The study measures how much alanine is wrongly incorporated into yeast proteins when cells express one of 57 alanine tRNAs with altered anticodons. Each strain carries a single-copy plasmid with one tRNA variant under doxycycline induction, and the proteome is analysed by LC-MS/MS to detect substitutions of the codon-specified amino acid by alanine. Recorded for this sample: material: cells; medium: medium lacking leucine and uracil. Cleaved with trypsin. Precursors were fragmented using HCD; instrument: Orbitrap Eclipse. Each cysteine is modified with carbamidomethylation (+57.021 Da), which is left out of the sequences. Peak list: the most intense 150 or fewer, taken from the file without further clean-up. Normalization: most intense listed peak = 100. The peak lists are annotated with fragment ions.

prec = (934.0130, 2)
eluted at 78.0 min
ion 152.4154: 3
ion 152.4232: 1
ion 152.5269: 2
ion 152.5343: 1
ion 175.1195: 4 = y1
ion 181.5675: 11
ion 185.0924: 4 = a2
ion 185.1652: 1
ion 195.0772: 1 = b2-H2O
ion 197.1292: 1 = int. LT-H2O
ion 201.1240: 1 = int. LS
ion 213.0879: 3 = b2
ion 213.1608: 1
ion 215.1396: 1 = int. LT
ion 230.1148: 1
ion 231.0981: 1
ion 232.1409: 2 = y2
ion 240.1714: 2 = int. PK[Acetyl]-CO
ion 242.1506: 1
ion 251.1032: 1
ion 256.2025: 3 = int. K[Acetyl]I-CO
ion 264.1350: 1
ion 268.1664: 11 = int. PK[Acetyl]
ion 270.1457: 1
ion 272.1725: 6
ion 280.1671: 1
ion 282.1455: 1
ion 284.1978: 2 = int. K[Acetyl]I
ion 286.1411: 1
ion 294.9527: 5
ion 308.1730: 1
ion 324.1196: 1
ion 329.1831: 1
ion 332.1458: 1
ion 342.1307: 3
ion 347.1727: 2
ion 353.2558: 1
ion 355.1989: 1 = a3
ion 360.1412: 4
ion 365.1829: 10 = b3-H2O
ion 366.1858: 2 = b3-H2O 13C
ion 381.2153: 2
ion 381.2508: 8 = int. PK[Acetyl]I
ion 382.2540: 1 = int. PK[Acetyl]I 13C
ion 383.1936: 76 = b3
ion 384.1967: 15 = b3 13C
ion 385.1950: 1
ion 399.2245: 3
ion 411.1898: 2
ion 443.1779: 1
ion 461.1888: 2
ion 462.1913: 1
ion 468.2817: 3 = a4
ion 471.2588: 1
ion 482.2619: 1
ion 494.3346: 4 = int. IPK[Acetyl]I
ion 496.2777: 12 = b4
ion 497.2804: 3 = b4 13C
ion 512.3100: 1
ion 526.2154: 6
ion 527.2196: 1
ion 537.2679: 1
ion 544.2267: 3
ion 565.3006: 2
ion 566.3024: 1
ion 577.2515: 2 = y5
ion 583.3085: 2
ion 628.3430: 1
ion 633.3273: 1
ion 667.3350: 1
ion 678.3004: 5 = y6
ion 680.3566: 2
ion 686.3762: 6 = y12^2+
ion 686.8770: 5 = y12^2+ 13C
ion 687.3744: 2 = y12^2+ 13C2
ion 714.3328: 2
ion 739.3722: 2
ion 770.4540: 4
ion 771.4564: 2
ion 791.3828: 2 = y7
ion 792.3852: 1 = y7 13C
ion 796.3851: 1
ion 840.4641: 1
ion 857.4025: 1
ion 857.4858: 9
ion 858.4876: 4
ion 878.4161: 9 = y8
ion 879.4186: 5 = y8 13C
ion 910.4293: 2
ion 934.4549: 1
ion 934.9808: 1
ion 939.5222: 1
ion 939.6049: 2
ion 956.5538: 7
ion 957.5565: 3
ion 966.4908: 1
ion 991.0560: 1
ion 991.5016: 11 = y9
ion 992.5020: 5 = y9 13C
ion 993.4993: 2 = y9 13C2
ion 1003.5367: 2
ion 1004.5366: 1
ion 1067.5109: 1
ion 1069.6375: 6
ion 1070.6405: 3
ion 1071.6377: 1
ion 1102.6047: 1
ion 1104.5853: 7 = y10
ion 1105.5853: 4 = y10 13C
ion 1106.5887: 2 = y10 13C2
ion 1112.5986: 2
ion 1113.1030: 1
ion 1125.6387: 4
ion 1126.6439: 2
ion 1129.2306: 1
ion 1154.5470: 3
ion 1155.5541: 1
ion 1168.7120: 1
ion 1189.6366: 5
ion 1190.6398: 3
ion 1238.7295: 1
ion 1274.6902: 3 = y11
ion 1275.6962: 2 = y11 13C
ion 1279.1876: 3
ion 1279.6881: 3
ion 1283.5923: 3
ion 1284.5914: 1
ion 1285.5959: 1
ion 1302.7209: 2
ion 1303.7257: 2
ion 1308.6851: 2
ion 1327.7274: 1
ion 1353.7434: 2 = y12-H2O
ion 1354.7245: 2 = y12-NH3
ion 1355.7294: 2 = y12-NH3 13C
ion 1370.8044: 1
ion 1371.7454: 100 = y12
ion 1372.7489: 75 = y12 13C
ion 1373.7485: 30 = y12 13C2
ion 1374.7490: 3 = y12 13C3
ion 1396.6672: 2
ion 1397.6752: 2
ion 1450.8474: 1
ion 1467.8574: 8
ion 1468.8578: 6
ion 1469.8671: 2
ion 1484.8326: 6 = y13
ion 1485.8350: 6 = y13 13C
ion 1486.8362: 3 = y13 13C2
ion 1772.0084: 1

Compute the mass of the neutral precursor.
Result 1866.011 Da; calc: (m/z − 1.00728) × 2.

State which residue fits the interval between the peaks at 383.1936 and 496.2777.
Taking the difference yields 113.0841, in agreement with leucine or isoleucine (L/I), residue mass 113.0841.

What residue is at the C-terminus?
It is arginine (R).

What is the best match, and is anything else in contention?
DPK[Acetyl]IPK[Acetyl]ILSLTCGQGR
Estimated confidence: very likely, 90%
Other candidates: n/a

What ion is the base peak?
The ion y12 gives the peak at m/z 1371.7454; it corresponds to the last 12 residues (PKILSLTCGQGR), charge 1+.